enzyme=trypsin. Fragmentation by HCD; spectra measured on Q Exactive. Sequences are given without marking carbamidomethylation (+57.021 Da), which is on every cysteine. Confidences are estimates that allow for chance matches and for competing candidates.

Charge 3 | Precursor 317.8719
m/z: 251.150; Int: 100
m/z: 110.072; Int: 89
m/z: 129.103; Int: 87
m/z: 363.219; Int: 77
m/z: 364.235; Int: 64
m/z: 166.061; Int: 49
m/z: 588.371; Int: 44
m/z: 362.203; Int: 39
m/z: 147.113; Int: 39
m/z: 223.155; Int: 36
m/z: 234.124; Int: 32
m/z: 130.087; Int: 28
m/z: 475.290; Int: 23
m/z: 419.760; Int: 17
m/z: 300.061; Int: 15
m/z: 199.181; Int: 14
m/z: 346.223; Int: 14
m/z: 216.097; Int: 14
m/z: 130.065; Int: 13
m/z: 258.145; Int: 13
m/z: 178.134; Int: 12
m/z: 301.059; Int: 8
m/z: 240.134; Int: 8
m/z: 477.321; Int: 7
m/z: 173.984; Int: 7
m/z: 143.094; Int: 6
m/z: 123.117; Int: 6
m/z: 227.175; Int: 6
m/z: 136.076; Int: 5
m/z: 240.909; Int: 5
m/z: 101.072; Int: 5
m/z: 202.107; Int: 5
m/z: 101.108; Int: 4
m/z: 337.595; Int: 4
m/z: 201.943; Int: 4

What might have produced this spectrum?
LIHLLSQK
Probability: 99%

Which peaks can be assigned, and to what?
int. IH	251.150
imm(H)	110.072
y1-H2O	129.103
y6++	363.219
b3	364.235
y5	588.371
y3	362.203
y1	147.113
int. IH-CO	223.155
y1-NH3	130.087
y4	475.290
y7++	419.760
a2	199.181
b3-H2O	346.223
int. SQ	216.097
y2-NH3	258.145
b4	477.321
b2	227.175
imm(Q)	101.072
imm(K)	101.108

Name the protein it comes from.
Patatin-like phospholipase domain-containing protein 6 (PNPLA6, Q8IY17), residues 742 to 749.

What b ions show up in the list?
b2, b3 and b4.

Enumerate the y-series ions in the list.
y1, y3, y4, y5, y6 and y7.